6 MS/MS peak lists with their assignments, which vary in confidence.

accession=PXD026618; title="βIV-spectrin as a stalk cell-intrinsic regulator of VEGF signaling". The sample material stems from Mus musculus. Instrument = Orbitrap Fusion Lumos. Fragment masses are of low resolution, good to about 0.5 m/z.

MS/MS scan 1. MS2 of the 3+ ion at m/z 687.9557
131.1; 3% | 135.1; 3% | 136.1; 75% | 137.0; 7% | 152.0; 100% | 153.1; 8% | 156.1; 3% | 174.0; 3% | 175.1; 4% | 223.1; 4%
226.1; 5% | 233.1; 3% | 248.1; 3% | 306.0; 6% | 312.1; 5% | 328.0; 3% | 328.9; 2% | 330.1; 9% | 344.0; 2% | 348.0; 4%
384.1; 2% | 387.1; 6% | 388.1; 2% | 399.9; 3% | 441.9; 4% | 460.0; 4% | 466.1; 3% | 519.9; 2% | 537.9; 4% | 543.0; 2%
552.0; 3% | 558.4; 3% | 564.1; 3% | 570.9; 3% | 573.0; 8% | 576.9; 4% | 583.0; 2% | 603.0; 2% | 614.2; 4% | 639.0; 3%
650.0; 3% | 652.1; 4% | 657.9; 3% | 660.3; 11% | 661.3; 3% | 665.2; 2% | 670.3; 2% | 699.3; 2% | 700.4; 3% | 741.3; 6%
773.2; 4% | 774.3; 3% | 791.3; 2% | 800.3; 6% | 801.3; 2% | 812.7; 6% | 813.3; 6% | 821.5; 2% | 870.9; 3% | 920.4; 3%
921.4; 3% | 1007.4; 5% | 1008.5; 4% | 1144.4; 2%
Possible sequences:
- ASYSGTS(+79.97)PSHSFISGEPDR - 0.85
- ASYSGTSPS(+79.97)HSFISGEPDR - 0.10
These differ only in where the modification sits.
Cleavages seen: 9 of 18
Order not fixed by the main ion series: A1-Y3, S4-G5, T6-S9, S14-E16, P17-D18
Peak identities, assuming the first:
- 136.1: Imm-Y
- 175.1: y1
- 387.1: y3
- 466.1: b5
- 660.3: y6
- 661.3: y6 M+1
- 699.3: y13-H3PO4^2+
- 773.2: y7
- 870.9: y16^2+
- 920.4: y8
- 1007.4: y9
- 1008.5: y9 M+1
- 1144.4: y10

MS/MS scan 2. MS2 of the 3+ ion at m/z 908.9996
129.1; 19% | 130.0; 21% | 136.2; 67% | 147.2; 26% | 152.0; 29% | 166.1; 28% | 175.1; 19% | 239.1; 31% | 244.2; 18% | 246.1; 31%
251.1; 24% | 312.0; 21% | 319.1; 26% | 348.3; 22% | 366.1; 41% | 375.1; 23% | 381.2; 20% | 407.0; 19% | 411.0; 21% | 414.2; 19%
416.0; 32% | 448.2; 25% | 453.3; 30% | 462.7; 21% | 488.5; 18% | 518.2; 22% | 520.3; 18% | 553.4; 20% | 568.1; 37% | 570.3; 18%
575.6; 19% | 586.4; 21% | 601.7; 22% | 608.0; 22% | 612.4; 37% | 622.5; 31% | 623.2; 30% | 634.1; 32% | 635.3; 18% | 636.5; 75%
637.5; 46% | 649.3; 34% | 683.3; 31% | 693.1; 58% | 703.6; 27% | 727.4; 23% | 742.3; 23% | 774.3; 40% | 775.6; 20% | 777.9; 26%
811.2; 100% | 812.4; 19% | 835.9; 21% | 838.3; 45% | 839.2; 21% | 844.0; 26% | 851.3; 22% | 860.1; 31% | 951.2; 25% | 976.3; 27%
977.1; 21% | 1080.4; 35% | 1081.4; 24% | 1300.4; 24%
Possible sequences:
- IHDLEDDLEMSS(+79.97)DASDAS(+79.97)GEEGSR - 0.40
- IHDLEDDLEMS(+79.97)SDASDAS(+79.97)GEEGSR - 0.40
- IHDLEDDLEMSSDAS(+79.97)DAS(+79.97)GEEGSR - 0.15
These differ only in where the modification sits.
Peak identities, assuming the first:
- 175.1: y1
- 244.2: y2-H2O
- 251.1: b2
- 319.1: y3
- 366.1: b3
- 448.2: y4
- 634.1: y6
- 774.3: y8-H3PO4 or y15-H3PO4^2+
- 838.3: b7
- 839.2: b7 M+1
- 951.2: b8
- 976.3: y10-H3PO4
- 977.1: y10-H3PO4 M+1
- 1080.4: b9
- 1081.4: b9 M+1

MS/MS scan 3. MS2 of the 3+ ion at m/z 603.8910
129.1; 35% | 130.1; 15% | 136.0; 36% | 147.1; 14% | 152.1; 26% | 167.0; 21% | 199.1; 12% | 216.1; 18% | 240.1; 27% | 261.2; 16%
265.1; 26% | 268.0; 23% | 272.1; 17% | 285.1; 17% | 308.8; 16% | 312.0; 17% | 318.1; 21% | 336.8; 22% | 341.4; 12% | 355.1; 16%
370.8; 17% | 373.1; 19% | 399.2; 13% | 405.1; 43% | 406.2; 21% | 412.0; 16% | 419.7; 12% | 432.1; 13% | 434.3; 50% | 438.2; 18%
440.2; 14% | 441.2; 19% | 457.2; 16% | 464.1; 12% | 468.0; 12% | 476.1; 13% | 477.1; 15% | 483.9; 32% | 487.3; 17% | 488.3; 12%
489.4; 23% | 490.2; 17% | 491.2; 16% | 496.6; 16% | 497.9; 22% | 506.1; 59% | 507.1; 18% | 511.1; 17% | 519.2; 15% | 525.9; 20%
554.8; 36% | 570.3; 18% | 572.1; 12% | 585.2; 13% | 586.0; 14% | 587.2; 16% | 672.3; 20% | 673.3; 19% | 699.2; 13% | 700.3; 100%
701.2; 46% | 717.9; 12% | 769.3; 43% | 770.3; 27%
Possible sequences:
- SQS(+79.97)SDTEQPS(+79.97)PTSGGGK - 0.30
- SQSSDT(+79.97)EQPS(+79.97)PTSGGGK - 0.25
- SQSS(+79.97)DTEQPS(+79.97)PTSGGGK - 0.25
- SQSSDT(+79.97)EQPSPT(+79.97)SGGGK - 0.05
These differ only in where the modification sits.
Peak identities, assuming the first:
- 129.1: y1-H2O
- 147.1: y1
- 216.1: b2
- 261.2: y3
- 285.1: b3-H3PO4
- 318.1: y4
- 355.1: a3
- 405.1: y5
- 434.3: y9^2+
- 506.1: y6
- 507.1: y6 M+1

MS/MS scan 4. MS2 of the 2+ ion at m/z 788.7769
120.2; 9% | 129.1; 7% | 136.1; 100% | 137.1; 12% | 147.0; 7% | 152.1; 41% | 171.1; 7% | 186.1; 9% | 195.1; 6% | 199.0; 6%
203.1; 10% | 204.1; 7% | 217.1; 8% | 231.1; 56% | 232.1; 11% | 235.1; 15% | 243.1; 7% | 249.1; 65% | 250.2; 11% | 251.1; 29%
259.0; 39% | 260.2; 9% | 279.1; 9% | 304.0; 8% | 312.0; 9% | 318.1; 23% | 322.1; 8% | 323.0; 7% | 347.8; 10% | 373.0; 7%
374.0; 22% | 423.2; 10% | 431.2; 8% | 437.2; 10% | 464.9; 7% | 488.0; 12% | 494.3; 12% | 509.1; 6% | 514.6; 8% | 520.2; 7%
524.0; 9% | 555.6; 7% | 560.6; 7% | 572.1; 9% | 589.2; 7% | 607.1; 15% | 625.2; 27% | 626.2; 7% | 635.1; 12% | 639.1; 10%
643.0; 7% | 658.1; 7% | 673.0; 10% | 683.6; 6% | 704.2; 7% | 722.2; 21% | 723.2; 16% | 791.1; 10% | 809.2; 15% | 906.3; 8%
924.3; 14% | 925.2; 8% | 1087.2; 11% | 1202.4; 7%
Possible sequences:
- EFDYDS(+79.97)PHGLDSD - 0.90
- EFDYDSPHGLDS(+79.97)D - 0.10
These differ only in where the modification sits.
Cleavages seen: 1 of 12
Order not fixed by the main ion series: E1-P7, H8-D13
Peak identities, assuming the first:
- 120.2: Imm-F
- 136.1: Imm-Y
- 203.1: y2-H2O
- 249.1: a2
- 259.0: b2-H2O
- 318.1: y3-H2O
- 322.1: y6^2+
- 374.0: b3-H2O
- 431.2: y4-H2O
- 625.2: y6-H2O
- 626.2: y6-H2O M+1
- 722.2: y7-H2O or b12^2+
- 809.2: y8-H3PO4 or a6
- 906.3: a7
- 924.3: y9-H3PO4
- 925.2: y9-H3PO4 M+1
- 1202.4: y11-H3PO4

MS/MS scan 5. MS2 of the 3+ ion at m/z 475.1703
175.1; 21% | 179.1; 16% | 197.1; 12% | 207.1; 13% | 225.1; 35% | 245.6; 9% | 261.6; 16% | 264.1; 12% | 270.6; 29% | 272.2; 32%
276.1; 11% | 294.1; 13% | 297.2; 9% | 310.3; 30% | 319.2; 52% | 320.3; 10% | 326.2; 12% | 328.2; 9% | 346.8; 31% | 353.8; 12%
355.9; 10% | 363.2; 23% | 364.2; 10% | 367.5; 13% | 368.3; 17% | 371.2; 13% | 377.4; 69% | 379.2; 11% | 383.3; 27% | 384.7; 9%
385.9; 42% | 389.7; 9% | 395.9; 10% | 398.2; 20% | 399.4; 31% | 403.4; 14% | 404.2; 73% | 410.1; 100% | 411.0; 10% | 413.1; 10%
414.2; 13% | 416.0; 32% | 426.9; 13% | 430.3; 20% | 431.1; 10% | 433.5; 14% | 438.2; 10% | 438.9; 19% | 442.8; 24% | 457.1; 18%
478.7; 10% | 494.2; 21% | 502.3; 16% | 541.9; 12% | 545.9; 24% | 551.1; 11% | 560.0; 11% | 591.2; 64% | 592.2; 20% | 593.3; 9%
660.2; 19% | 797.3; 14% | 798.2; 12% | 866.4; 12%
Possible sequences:
- HS(+79.97)HSHS(+79.97)PMSTR - 0.60
- HSHS(+79.97)HS(+79.97)PMSTR - 0.35
These differ only in where the modification sits.
Peak identities, assuming the first:
- 175.1: y1
- 207.1: b2-H3PO4
- 276.1: y2
- 363.2: y3
- 399.4: y7-H3PO4^2+
- 494.2: y4
- 591.2: y5
- 592.2: y5 M+1

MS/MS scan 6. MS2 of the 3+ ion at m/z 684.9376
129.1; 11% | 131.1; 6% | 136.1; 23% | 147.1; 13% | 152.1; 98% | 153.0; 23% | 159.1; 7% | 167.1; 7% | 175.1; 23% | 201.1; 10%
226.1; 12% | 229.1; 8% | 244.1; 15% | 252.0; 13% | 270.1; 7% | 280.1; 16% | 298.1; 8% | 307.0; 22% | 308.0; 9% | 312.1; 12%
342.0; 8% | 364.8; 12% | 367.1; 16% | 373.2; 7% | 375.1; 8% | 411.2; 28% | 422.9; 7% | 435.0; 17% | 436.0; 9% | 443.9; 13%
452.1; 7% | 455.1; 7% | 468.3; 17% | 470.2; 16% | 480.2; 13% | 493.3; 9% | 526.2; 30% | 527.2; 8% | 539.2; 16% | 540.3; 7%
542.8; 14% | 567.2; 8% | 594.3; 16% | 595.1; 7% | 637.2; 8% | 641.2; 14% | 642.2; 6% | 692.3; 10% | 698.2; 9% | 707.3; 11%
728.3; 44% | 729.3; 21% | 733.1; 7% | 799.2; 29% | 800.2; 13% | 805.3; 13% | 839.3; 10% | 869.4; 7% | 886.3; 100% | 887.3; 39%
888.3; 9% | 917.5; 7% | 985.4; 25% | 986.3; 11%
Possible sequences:
- SS(+79.97)SMSS(+79.97)IDLVSASDDVHR - 0.20
- SS(+79.97)SMS(+79.97)SIDLVSASDDVHR - 0.20
- S(+79.97)SSMSS(+79.97)IDLVSASDDVHR - 0.15
- SSS(+79.97)MSS(+79.97)IDLVSASDDVHR - 0.10
These differ only in where the modification sits.
Peak identities, assuming the first:
- 175.1: y1
- 244.1: b3-H3PO4
- 312.1: y2
- 342.0: b3
- 364.8: y6^2+
- 367.1: y10^3+
- 375.1: b4-H3PO4
- 411.2: y3
- 443.9: y8^2+
- 455.1: b4-H2O
- 493.3: y9^2+
- 526.2: y4
- 527.2: y4 M+1
- 641.2: y5
- 642.2: y5 M+1
- 728.3: y6
- 729.3: y6 M+1
- 799.2: y7
- 800.2: y7 M+1
- 869.4: y8-NH3
- 886.3: y8
- 887.3: y8 M+1
- 985.4: y9
- 986.3: y9 M+1